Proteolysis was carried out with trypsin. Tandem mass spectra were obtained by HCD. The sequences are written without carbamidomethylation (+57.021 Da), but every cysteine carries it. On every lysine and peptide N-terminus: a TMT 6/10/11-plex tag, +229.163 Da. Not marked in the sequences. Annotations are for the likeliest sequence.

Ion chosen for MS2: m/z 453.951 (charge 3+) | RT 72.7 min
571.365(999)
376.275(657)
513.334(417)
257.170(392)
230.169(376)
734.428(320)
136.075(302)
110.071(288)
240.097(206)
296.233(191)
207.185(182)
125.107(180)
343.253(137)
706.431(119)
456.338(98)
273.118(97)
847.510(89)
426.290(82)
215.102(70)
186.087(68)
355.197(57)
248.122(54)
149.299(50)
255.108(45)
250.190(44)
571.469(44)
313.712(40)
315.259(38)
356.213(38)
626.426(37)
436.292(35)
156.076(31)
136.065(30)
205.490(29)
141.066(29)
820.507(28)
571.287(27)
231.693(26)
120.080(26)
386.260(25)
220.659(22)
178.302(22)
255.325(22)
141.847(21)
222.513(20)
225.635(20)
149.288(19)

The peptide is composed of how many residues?
Number of residues: 7.

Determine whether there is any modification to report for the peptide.
Modifications to report: none.

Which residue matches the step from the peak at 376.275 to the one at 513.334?
The observed gap, 137.059, agrees with the residue mass of histidine (H), 137.059.

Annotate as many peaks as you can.
571.365 b(3)
376.275 y(1)
513.334 y(2)
257.170 y(2) 2+
230.169 whole tag
734.428 b(4)
136.075 immonium Y
110.071 immonium H
343.253 b(1)
706.431 a(4)
456.338 b(2)
847.510 b(5)
313.712 y(3) 2+
315.259 a(1)

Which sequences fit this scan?
#1 LIDYIHK, probability 0.99

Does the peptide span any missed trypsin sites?
The peptide contains none.

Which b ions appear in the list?
b1, b2, b3, b4 and b5.

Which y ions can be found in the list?
y1, y2 and y3.

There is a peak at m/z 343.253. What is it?
m/z: 343.253 | Ion: b(1) | Description: the first residue (L), charge 1+